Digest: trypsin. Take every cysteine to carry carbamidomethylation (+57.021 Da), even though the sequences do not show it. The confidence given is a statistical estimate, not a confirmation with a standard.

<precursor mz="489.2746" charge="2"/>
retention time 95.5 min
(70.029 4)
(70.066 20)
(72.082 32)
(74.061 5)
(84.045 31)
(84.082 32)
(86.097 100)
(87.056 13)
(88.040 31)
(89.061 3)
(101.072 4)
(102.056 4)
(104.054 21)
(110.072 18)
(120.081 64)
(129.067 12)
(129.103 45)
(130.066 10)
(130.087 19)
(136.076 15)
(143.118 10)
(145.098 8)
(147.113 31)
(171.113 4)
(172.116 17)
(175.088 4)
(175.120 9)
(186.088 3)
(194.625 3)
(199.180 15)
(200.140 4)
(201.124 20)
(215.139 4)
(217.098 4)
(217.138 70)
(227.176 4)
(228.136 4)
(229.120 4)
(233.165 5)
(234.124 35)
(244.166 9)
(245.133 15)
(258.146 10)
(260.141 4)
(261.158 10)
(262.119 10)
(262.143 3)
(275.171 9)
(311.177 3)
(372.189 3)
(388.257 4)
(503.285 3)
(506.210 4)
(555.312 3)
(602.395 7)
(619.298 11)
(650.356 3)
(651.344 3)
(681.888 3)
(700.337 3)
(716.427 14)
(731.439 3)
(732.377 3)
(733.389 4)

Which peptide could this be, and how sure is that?
1. NFNLTIQK - fairly confident, 95%

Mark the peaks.
74.061 T immonium | 84.045 Q-NH3 immonium | 84.082 K-NH3 immonium | 86.097 L/I immonium | 87.056 a1 | 101.072 Q immonium | 120.081 F immonium | 129.103 y1-H2O | 130.087 y1-NH3 | 147.113 y1 | 234.124 a2 | 258.146 y2-NH3 | 262.119 b2 | 275.171 y2 | 388.257 y3 | 602.395 y5 | 716.427 y6

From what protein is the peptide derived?
ABC transporter ATP-binding protein (EC547_05675, A0AB37UYU9, Helicobacter pylori), residues 383 to 390; number of other genes with the same peptide: 26.

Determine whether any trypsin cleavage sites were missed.
The peptide contains none.